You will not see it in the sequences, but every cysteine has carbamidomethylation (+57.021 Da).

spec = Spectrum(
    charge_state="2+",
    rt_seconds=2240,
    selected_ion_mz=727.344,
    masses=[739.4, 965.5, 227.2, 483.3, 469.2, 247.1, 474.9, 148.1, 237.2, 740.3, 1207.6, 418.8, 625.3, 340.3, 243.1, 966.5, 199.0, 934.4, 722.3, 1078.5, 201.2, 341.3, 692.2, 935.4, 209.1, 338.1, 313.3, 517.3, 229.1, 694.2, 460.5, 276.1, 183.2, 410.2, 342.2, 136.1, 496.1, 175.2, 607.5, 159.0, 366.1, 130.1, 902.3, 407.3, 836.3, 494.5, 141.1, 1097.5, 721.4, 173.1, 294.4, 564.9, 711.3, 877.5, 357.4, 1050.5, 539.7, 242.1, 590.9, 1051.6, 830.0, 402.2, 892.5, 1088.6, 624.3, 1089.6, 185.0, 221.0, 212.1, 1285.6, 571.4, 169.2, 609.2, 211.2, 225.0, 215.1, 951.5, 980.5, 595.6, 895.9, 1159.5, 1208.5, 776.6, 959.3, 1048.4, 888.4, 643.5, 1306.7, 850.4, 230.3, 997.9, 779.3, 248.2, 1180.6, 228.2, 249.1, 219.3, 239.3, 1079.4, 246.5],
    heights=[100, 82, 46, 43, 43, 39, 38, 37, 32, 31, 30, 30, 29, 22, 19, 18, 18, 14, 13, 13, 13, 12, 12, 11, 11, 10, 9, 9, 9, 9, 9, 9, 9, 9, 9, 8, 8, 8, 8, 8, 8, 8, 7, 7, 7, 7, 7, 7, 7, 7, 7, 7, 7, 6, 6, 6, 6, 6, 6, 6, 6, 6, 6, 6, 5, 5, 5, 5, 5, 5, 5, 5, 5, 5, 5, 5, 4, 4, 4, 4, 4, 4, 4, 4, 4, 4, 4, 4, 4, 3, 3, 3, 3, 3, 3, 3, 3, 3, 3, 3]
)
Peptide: HVTSAENPELEVE (almost certain)
Modifications: none | Elemental formula: C61H96N16O25 | Calculated monoisotopic mass: 1452.6733 Da | Matched intensity: 50% | Backbone bonds with an ion: 10 of 12 | Source protein: Diol/glycerol dehydratase large subunit domain-containing protein (MSMEI_1510, I7FGK5) | Order not fixed by the main ion series: H1-V2, S4-A5
Annotated peaks: y1-H2O 130.1, y1 148.1, a2 209.1, y2-H2O 229.1, b2 237.2, y2 247.1, b6++ 313.3, b3 338.1, b4-H2O 407.3, b8++ 418.8, b9++ 483.3, b5 496.1, b6 625.3, a7 711.3, b7-H2O 721.4, b7-NH3 722.3, b7 739.4, b7 isotope 740.3, b8 836.3, b9 965.5, b9 isotope 966.5, a10 1050.5, b10 1078.5, b10 isotope 1079.4, b11 1207.6, b11 isotope 1208.5, b12 1306.7

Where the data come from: The biological source of the sample is Mycolicibacterium smegmatis. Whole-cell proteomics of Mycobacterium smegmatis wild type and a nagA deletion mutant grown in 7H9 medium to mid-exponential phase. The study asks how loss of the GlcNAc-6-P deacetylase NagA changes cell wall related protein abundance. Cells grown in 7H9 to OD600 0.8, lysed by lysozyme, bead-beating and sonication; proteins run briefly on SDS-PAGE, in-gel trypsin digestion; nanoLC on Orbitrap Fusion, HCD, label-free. Sample details: material: whole cells; medium: Middlebrook 7H9; time: mid-exponential phase (OD600 0.8); genotype: wild type. Proteolysis: trypsin. Mass spectrometer used: Orbitrap Fusion. Fragment tolerance: 0.5 m/z.